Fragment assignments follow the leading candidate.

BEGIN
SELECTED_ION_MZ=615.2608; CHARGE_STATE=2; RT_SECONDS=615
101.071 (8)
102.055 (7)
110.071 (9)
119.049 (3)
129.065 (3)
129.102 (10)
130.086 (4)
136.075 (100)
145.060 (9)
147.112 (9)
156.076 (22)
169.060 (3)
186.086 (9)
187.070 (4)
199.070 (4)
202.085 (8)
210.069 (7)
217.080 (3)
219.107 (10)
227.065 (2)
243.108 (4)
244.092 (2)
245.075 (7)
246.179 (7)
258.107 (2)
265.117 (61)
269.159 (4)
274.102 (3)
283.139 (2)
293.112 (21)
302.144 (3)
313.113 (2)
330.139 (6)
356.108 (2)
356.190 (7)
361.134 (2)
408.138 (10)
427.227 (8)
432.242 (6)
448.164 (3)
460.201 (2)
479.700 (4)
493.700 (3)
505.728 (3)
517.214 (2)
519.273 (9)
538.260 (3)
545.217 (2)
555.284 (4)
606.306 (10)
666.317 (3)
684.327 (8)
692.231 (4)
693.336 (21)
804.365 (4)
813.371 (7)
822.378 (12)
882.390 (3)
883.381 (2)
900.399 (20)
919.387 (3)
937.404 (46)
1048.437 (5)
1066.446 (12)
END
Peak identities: y_1 +K = 147.112, y_2 +V = 246.179, y_4 +GE = 432.242, y_5 +S = 519.273, y_6 +S = 606.306, y_7 +S = 693.336, y_8 +E = 822.378, y_9 +D = 937.404, y_10 +E = 1066.446, b_2 +YE = 293.112, b_3 +D = 408.138, y_1-H2O = 129.102, y_1-NH3 = 130.086, y_8-H2O = 804.365, y_9-H2O = 919.387, y_9-H2O(2+) = 460.201, y_10-H2O = 1048.437, a_2 = 265.117, SG internal = 145.060, GE-H2O internal = 169.060, GE internal = 187.070, ES-H2O internal = 199.070, ES internal = 217.080, ED-H2O internal = 227.065, ED internal = 245.075, SGE internal = 274.102, SSGE internal = 361.134, imm(E) = 102.055, imm(Y) = 136.075
ID: YEDESSSGEVK
Chance of being right: 0.99
Other contenders: -
Formula: C50H76N12O24 | Error: -2.0 ppm | Matched intensity: 67% | Cleavages seen: 9 of 10 | Protein match: Hypoxanthine phosphoribosyltransferase (LOC116301733, A0A6P8IJT1) | Position in protein: 105-115

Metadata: Sample source (organism): Actinia fragacea. Proteins were subjected to digestion with trypsin. Instrument of acquisition: Q Exactive HF.